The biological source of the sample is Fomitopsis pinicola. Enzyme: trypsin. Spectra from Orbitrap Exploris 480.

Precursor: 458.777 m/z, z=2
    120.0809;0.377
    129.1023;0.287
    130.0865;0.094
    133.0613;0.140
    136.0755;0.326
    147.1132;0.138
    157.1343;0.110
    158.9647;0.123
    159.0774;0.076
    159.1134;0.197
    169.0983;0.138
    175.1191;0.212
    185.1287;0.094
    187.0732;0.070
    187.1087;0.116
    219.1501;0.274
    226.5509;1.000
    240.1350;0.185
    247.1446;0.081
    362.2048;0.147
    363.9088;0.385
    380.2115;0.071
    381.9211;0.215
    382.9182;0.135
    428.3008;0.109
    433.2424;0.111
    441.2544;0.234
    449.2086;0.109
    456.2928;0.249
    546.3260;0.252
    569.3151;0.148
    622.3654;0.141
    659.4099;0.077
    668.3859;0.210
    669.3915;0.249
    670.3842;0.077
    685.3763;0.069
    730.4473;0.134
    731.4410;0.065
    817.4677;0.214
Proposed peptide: VSAILASQK
Match confidence: almost certain
Matched intensity: 25%; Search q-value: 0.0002; Order not shown by the fragments: V1-S2, S7-Q8
Annotation: [(129.10, "y1-H2O+"), (130.09, "y1-NH3+"), (147.11, "y1+"), (159.11, "a2+"), (169.10, "b2-H2O+"), (187.11, "b2+"), (240.14, "b3-H2O+"), (362.20, "y3+"), (433.24, "y4+"), (546.33, "y5+"), (659.41, "y6+"), (730.45, "y7+")]